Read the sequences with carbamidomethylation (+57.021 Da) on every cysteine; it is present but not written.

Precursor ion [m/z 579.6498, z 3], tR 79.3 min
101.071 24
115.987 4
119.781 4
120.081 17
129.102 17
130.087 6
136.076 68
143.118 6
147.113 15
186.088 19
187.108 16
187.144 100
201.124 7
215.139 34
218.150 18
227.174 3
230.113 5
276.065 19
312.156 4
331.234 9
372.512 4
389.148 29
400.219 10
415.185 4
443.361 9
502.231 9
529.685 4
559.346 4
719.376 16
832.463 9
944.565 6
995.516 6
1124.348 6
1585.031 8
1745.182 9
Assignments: 187.144 [a2]; 136.076 [Y immonium]; 215.139 [b2]; 389.148 [internal LCD]; 101.071 [Q immonium]; 186.088 [internal GQ]; 276.065 [internal CD]; 218.150 [y2]; 129.102 [y1-H2O]; 719.376 [y6]; 147.113 [y1]; 400.219 [b4]; 832.463 [y7]; 331.234 [y3]; 502.231 [internal LCDI]; 201.124 [y2-NH3]; 995.516 [y8]; 130.087 [y1-NH3]; 230.113 [internal TQ]; 559.346 [y5]; 227.174 [internal II]
Proposed peptide: TLGQITQYLCDIIAK (secure)
Modified residues: only the fixed ones | Monoisotopic mass: 1735.9179 Da | Mass error: +5.6 ppm | Backbone bonds with an ion: 9 of 14 | Neutral mass: 1735.928 Da

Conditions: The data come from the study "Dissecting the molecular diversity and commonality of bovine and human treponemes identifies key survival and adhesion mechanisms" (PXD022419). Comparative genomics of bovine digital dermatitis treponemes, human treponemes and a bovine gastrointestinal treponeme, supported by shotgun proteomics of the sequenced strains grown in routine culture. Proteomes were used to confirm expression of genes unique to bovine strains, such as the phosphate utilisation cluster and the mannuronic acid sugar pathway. Proteolysis: trypsin. The experiment used Q Exactive as its mass spectrometer.